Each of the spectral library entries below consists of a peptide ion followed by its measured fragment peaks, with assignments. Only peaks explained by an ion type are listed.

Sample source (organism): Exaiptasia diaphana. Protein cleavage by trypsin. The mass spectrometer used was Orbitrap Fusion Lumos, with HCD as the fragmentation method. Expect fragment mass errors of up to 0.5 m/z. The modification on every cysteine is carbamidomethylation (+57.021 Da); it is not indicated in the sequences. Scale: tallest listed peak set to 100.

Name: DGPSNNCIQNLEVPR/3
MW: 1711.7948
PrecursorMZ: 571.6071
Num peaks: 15
158.0 5 y(1)-NH3+
175.1 8 y(1)+
242.1 15 a(3)+
270.0 6 b(3)+
272.1 7 y(2)+
371.2 7 y(3)+
428.2 5 y(7)++
500.2 14 y(4)+
613.4 7 y(5)+
727.3 13 y(6)+
728.2 6 y(6)+ 13C
745.1 5 b(7)+
837.4 8 y(7)-H2O+
855.4 100 y(7)+
856.3 49 y(7)+ 13C
How sure: 99%

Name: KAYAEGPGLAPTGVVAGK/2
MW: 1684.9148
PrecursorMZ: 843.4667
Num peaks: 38
136.1 16 imm Y
147.1 28 y(1)+
186.0 16 y(2)-H2O+
200.1 16 b(2)+
204.1 49 y(2)+
275.1 66 y(3)+
345.2 15 b(3)-H2O+
363.1 17 b(3)+
374.2 51 y(4)+
434.2 22 b(4)+
530.2 22 y(6)+
563.1 42 b(5)+
620.3 33 b(6)+
710.3 14 y(8)-H2O+
717.3 14 b(7)+
728.4 100 y(8)+
729.4 45 y(8)+ 13C
799.4 71 y(9)+
800.4 25 y(9)+ 13C
834.5 44 prec-H2O++
859.4 15 a(9)+
887.4 40 b(9)+
888.4 21 b(9)+ 13C
912.4 16 y(10)+
958.4 93 b(10)+
959.4 43 b(10)+ 13C
969.5 17 y(11)+
1066.5 71 y(12)+
1067.5 41 y(12)+ 13C
1123.5 83 y(13)+
1124.5 46 y(13)+ 13C
1213.5 23 b(13)+
1214.5 17 b(13)+ 13C
1252.6 24 y(14)+
1253.6 15 y(14)+ 13C
1312.6 24 b(14)+
1313.5 16 b(14)+ 13C
1323.5 14 y(15)+
How sure: 99%